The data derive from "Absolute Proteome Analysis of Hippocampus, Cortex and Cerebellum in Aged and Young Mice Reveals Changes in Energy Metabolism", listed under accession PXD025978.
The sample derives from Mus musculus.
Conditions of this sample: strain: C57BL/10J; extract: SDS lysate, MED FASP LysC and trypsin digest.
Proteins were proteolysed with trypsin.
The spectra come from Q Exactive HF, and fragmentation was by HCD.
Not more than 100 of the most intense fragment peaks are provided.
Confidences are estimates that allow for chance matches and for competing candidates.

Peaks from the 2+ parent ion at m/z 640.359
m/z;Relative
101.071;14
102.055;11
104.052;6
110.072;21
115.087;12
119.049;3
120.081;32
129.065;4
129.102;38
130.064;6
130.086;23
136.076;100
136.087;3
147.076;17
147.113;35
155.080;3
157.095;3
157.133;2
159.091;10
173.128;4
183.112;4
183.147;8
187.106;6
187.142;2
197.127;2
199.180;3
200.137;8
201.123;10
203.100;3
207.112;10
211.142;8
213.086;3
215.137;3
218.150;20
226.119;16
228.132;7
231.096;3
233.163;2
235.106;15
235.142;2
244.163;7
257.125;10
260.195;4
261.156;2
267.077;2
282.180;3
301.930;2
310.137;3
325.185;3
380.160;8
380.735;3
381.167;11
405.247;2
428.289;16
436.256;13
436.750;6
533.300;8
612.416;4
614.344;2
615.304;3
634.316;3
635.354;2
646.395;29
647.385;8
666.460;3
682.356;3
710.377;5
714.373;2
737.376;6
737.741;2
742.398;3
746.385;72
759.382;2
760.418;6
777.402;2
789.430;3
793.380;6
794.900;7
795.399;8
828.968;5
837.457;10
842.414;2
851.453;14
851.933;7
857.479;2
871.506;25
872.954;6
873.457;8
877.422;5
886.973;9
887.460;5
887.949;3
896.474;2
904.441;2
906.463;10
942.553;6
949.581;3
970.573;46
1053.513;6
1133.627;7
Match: LPPPLQPQVYAG
Chance of being right: 98%
Elemental formula: C61H94N14O16 | Backbone bonds with an ion: 6 of 11 | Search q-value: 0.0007 | Protein: Rab5 GDP/GTP exchange factor (Rabgef1, Q9JM13) | Position in protein: 480-491 | Protein's organism: Mus musculus | Observed mass: 1278.703 Da
Ions assigned:
136.076 → imm(Y)
970.573 → b9
646.395 → b6
871.506 → b8
147.076 → y2
101.071 → imm(Q)
436.256 → internal-PPLQ
211.142 → b2
183.147 → a2
1133.627 → b10
129.065 → y2-H2O
634.316 → y6
325.185 → internal-PQV
310.137 → y3
405.247 → b4